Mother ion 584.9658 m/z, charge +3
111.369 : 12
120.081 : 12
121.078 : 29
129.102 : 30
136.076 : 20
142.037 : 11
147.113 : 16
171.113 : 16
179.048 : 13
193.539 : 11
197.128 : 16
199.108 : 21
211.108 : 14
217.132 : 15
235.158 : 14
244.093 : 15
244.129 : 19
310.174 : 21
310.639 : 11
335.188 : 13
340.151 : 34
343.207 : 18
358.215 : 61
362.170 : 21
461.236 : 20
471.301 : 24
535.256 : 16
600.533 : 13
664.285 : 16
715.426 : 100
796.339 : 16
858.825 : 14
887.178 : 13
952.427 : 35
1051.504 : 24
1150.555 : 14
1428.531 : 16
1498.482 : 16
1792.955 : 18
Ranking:
1) GAIPTYVVGVNEQDYK, 90%
Modifications: none
Observed mass: 1751.876 Da
Assigned peaks: 147.113 y1 | 310.174 y2 | 796.339 y6 | 952.427 y8 | 1051.504 y9 | 1150.555 y10 | 129.102 y1-H2O | 535.256 y4-H2O | 664.285 y5-H2O | 362.170 int PTY | 461.236 int PTYV | 136.076 immonium Y

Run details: The biological source of the sample is Physcomitrium patens. Conditions of this sample: material: protonema; treatment: high light; time: 1 h; mixed genotypes: wild type background (plastid roGFP2 sensor line) and gr1 knockout. enzyme=trypsin. Fragment spectra were generated by HCD and measured on Q Exactive.